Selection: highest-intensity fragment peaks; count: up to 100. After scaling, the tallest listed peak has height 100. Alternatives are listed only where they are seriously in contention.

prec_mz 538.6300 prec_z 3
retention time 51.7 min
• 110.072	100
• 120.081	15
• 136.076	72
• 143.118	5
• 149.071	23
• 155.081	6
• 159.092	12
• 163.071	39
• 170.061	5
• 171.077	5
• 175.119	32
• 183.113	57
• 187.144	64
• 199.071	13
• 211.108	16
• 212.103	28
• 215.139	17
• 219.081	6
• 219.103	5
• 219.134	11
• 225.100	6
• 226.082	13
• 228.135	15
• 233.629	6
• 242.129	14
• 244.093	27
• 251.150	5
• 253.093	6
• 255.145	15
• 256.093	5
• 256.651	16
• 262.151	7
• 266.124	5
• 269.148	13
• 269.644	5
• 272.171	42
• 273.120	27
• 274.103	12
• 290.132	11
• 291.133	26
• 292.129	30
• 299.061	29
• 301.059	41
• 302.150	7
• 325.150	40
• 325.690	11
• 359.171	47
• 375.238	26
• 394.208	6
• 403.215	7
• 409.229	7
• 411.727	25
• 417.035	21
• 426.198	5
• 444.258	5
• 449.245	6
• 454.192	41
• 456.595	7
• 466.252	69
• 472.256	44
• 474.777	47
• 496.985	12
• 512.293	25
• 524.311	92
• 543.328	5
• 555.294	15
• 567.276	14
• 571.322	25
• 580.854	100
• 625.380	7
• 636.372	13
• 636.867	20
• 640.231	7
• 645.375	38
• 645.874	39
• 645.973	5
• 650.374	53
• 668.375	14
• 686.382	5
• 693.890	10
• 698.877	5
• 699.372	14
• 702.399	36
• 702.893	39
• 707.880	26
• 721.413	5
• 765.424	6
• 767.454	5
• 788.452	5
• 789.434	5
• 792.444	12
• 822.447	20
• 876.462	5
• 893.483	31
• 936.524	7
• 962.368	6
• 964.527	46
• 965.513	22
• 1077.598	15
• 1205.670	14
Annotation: y_11^2 (580.854), immonium H (110.072), y_10^2 (524.311), y_4 (466.252), a_2 (183.113), y_6 (650.374), y_9^2 (474.777), b_9 (964.527), y_2 (272.171), b_4 (454.192), b_3 (325.150), y_12^2+i (645.874), y_12^2 (645.375), y_13^2 (702.399), y_1 (175.119), b_8 (893.483), NE internal (244.093), b_7^2 (411.727), y_12-NH3^2 (636.867), b_7 (822.447), b_2 (211.108), y_2-NH3 (255.145), b_10 (1077.598), b_12 (1205.670), b_5 (567.276), NE-H2O internal (226.082), y_12-H2O^2 (636.372), y_5^2 (269.148), y_8 (792.444), y_6^2 (325.690), y_13-NH3^2 (693.890), y_3 (409.229), b_7-NH3^2 (403.215), a_9 (936.524), y_4^2 (233.629), y_7 (721.413), AGH internal (266.124), a_4 (426.198), b_8-NH3 (876.462)
Candidates, best first:
#1 [-17.0265]-QVNELVRAALAGHPR (90%)
Modified residues: cyclisation to pyroglutamate on the N-terminus; Elemental formula: C70H116N24O20; Monoisotopic mass: 1612.8798 Da; Share of listed intensity explained: 53%; Backbone bonds with an ion: 13 of 14; From protein: Platelet-activating factor acetylhydrolase IB subunit alpha1 (PAFAH1B3, Q15102); Position in protein: 154-168; Taxon: Homo sapiens; Residues whose order the peaks leave open: Q1-V2
Likely co-fragmented peptide: PGFVHSDGTISHHDMYDYLHLSR, charge 5, m/z 537.65; its peaks: b_2 (155.081), y_2 (262.151), b_3 (302.150), y_3 (375.238), y_4 (512.293), y_5 (625.380)

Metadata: The sample is from Homo sapiens. Digestion protease: trypsin. Method used for fragmentation: HCD.